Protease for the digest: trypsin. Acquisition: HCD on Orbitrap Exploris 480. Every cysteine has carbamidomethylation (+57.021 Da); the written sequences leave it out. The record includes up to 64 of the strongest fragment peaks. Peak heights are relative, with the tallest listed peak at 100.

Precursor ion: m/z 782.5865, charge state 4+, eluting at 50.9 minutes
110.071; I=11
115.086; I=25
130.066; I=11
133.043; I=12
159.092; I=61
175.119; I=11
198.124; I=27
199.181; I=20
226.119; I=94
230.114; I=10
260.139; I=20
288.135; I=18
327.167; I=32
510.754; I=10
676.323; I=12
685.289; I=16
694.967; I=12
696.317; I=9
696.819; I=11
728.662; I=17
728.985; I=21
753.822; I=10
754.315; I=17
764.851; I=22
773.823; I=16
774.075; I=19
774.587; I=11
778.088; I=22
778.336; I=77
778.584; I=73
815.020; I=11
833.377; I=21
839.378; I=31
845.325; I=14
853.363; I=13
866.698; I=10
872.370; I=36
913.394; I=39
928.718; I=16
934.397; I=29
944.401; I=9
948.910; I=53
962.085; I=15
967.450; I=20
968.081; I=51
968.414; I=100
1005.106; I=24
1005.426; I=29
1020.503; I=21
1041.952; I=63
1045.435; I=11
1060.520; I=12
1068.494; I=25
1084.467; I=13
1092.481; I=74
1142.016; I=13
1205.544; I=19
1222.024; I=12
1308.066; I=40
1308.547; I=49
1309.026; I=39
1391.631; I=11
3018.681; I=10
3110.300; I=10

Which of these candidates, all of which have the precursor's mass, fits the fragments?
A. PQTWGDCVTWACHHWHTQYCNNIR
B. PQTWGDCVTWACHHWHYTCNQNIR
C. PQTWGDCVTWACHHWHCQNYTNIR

Answer: A

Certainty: secure
Ions assigned:
- imm H, 110.071
- imm C(cam), 133.043
- imm W, 159.092
- y1, 175.119
- a2, 198.124
- b2, 226.119
- internal-QT, 230.114
- internal-TW-CO, 260.139
- internal-TW, 288.135
- b3, 327.167
- y5, 676.323
- b6, 685.289
- y15^3, 694.967
- y10^2, 696.317
- y10^2 13C, 696.819
- y16^3, 728.662
- y11^2, 764.851
- prec-H2O^4, 778.088
- prec-NH3^4, 778.336
- prec-NH3^4 13C, 778.584
- y18^3, 815.020
- y12^2, 833.377
- y6, 839.378
- b7, 845.325
- y19^3, 853.363
- y20^3, 872.370
- y13^2, 913.394
- y21^3, 934.397
- b8, 944.401
- y14^2, 948.910
- y7, 967.450
- y22^3, 968.081
- y22^3 13C, 968.414
- y15^2, 1041.952
- b9, 1045.435
- y8, 1068.494
- y16^2, 1092.481
- y17^2, 1142.016
- y9, 1205.544
- y18^2, 1222.024
- y20^2, 1308.066
- y10, 1391.631